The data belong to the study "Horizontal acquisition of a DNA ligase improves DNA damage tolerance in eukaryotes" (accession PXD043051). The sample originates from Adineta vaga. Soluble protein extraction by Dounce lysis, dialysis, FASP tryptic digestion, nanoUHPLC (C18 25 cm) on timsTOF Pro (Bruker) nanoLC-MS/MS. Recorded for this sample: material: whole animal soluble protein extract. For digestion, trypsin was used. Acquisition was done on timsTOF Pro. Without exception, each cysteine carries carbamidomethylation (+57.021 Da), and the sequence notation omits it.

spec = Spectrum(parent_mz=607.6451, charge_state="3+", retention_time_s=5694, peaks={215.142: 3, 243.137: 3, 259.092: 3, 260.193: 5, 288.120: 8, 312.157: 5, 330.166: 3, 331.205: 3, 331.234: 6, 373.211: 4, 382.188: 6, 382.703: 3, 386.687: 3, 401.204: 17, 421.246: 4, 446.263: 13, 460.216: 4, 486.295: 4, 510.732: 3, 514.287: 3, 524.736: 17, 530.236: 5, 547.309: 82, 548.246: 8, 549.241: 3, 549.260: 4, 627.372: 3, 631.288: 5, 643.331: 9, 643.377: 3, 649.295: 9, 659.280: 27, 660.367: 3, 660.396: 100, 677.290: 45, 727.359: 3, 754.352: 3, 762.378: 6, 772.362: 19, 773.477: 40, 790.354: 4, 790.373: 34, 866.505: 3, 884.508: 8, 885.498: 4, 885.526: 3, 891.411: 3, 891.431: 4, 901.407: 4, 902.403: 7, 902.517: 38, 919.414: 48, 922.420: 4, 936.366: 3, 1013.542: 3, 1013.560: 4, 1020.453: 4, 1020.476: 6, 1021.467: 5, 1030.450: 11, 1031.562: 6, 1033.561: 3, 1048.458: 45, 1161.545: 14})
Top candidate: EFRDELEEIITDALK (99%)
Mods: none
Elemental formula: C80H129N19O29
Theoretical neutral mass: 1819.9204 Da
Precursor mass error: -3.8 ppm
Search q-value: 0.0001
Precursor neutral mass: 1819.913 Da
Order not fixed by the main ion series: E1-D4, L14-K15
Peak labels: [(660.396, "y_6"), (547.309, "y_5"), (919.414, "b_7"), (1048.458, "b_8"), (677.290, "b_5"), (773.477, "y_7"), (902.517, "y_8"), (790.373, "b_6"), (659.280, "b_5-18"), (772.362, "b_6-18"), (524.736, "b_8(2+)"), (401.204, "int ITDA"), (1161.545, "b_9"), (446.263, "y_4"), (1030.450, "b_8-18"), (649.295, "a_5"), (288.120, "int TDA"), (884.508, "y_8-18"), (548.246, "b_4"), (331.234, "y_3"), (762.378, "a_6"), (1031.562, "y_9"), (312.157, "int ITD-18"), (260.193, "y_2"), (530.236, "b_4-18"), (885.498, "y_8-17"), (460.216, "b_7(2+)"), (1013.560, "y_9-18"), (901.407, "b_7-18"), (386.687, "b_6-18(2+)"), (259.092, "int EE"), (330.166, "int ITD")]